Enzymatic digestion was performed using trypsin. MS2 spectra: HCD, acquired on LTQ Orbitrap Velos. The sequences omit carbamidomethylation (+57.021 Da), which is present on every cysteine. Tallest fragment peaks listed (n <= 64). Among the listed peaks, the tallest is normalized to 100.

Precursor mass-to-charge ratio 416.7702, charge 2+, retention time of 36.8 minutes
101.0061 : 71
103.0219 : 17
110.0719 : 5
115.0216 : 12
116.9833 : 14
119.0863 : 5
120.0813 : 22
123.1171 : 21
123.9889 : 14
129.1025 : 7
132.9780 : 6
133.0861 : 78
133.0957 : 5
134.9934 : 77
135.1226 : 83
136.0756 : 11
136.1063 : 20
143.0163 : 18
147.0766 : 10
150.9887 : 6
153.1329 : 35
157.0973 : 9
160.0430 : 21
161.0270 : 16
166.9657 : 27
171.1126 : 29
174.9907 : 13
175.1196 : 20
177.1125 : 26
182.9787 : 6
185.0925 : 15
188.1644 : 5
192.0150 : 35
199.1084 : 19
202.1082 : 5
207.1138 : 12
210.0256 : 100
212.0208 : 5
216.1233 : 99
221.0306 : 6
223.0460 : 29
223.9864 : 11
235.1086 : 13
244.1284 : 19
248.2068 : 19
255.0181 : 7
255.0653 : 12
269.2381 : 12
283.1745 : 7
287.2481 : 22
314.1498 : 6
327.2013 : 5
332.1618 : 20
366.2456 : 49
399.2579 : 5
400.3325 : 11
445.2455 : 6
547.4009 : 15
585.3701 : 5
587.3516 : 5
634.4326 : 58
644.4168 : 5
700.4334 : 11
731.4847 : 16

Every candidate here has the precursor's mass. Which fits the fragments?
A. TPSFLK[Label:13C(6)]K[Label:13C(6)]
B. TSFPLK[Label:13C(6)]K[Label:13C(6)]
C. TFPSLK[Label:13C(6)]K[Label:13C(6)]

A. Matched b and y ions per candidate: 8 for A, 5 for B and 5 for C.

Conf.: high, 99%
Fragment ions: 135.12 = y1-H2O+, 634.43 = y5+, 366.25 = y6++, 153.13 = y1+, 171.11 = a2+, 120.08 = imm(F), 287.25 = y2+, 332.16 = int. PSF, 136.11 = y1-NH3+, 199.11 = b2+, 731.48 = y6+, 547.40 = y4+, 269.24 = y2-H2O+, 400.33 = y3+, 314.15 = int. PSF-H2O, 445.25 = int. PSFL